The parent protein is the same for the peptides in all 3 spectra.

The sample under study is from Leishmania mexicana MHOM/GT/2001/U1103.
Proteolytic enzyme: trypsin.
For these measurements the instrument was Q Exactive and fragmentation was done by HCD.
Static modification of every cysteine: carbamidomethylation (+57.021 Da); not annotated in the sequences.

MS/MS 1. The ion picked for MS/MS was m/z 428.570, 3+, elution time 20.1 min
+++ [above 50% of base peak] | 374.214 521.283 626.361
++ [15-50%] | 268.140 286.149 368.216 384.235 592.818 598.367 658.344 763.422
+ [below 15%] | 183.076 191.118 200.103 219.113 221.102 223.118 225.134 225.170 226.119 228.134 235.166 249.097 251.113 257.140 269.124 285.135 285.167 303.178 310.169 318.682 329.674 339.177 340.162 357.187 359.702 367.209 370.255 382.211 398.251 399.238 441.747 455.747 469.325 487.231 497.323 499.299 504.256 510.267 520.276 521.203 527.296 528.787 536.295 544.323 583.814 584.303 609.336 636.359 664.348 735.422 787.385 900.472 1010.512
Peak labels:
303.178 y2
374.214 y3
521.283 y4
658.344 y5
329.674 y5²⁺
787.385 y6
900.472 y7
528.787 y8²⁺
592.818 y9²⁺
228.134 b2
384.235 b3
497.323 b4
626.361 b5
763.422 b6
382.211 b6²⁺
455.747 b7²⁺
285.167 y2-H2O
286.149 y2-NH3
357.187 y3-NH3
504.256 y4-NH3
520.276 y8-NH3²⁺
583.814 y9-H2O²⁺
584.303 y9-NH3²⁺
367.209 b3-NH3
609.336 b5-NH3
469.325 a4
598.367 a5
735.422 a6
191.118 internal-FA-CO
200.103 internal-AQ
219.113 internal-FA
257.140 internal-HF-CO
285.135 internal-HF
398.251 internal-QRL
527.296 internal-QRLE
536.295 internal-RLEH
Proposed peptides:
  VQRLEHFAQR - firm

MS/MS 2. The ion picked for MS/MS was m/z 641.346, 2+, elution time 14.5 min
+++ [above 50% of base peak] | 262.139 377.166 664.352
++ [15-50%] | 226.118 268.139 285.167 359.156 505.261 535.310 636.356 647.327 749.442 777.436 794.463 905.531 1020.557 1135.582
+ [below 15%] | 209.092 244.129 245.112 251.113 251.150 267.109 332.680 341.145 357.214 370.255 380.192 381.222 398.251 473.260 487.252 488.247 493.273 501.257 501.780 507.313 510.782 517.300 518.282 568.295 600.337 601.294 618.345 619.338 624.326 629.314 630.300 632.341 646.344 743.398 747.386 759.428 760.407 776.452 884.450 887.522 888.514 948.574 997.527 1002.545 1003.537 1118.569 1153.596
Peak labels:
262.139 y2
377.166 y3
505.261 y4
618.345 y5
747.386 y6
884.450 y7
997.527 y8
285.167 b2
398.251 b3
535.310 b4
664.352 b5
332.680 b5²⁺
777.436 b6
905.531 b7
1020.557 b8
510.782 b8²⁺
1135.582 b9
568.295 b9²⁺
244.129 y2-H2O
245.112 y2-NH3
359.156 y3-H2O
487.252 y4-H2O
600.337 y5-H2O
268.139 b2-NH3
381.222 b3-NH3
517.300 b4-H2O
518.282 b4-NH3
646.344 b5-H2O
647.327 b5-NH3
759.428 b6-H2O
760.407 b6-NH3
887.522 b7-H2O
1002.545 b8-H2O
1003.537 b8-NH3
501.780 b8-H2O²⁺
370.255 a3
507.313 a4
636.356 a5
749.442 a6
632.341 p-H2O²⁺
251.150 internal-LH
267.109 internal-HE
357.214 internal-IKD
380.192 internal-LHE
493.273 internal-LHEI
Proposed peptides:
  QRLHEIKDDK - good

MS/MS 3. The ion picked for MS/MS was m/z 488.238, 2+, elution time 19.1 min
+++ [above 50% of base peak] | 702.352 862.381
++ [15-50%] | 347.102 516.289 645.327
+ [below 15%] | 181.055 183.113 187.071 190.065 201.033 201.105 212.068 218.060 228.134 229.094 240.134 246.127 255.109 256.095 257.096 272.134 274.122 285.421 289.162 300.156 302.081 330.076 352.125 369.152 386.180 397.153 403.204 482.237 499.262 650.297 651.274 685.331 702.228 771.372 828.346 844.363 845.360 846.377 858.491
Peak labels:
289.162 y2
403.204 y3
516.289 y4
645.327 y5
702.352 y6
862.381 y7
274.122 b2
272.134 y2-NH3
386.180 y3-NH3
499.262 y4-NH3
685.331 y6-NH3
845.360 y7-NH3
246.127 a2
187.071 internal-GE
190.065 internal-CG-CO
218.060 internal-CG
228.134 internal-LN
229.094 internal-NN
300.156 internal-GEL
347.102 internal-CGE
Proposed peptides:
  ICGELNNR - firm

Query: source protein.
Uncharacterized protein (LMXM_32_2440, E9B483).

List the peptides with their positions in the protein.
QRLHEIKDDK (95-104), VQRLEHFAQR (158-167), ICGELNNR (306-313).

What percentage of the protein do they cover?
The protein has 502 residues and they cover 28 of them (6%).